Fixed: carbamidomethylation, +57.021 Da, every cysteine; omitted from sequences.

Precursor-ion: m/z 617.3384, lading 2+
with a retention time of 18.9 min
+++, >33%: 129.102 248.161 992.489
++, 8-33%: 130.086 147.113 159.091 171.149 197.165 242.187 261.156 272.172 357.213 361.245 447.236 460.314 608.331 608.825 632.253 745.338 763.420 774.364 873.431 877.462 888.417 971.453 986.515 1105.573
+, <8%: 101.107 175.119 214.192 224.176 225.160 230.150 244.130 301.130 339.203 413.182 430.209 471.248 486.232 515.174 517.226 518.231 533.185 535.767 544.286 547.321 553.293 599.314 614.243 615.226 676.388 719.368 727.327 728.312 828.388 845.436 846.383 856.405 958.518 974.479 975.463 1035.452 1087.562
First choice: KIN[+0.9840]NSSEVLTK 99%
Modifications: deamidation on N3; Calculated monoisotopic mass: 1232.6612 Da; Cleavages seen: 9 of 10; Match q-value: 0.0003
Assigned peaks: 101.107 = a1, 129.102 = y1-18, 130.086 = y1-17, 147.113 = y1, 214.192 = a2, 224.176 = b2-18, 225.160 = b2-17, 230.150 = y2-18, 242.187 = b2, 248.161 = y2, 339.203 = b3-18, 357.213 = b3, 361.245 = y3, 460.314 = y4, 535.767 = b10-17^2, 544.286 = b10^2, 553.293 = y10^2, 608.331 = precursor-18^2, 608.825 = precursor-17^2, 676.388 = y6, 763.420 = y7, 774.364 = b7, 845.436 = a8, 856.405 = b8-17, 873.431 = b8, 877.462 = y8, 958.518 = a9, 974.479 = y9-18, 975.463 = y9-17, 986.515 = b9, 992.489 = y9, 1087.562 = b10, 1105.573 = y10

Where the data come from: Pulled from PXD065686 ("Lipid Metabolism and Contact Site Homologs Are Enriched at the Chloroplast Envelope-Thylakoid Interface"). Sample source (organism): Lathyrus oleraceus. Recorded for this sample: material: chloroplast membrane fraction; extract: sucrose gradient membrane fraction, in-gel tryptic digest. The protease here was trypsin. The data come from Orbitrap Eclipse.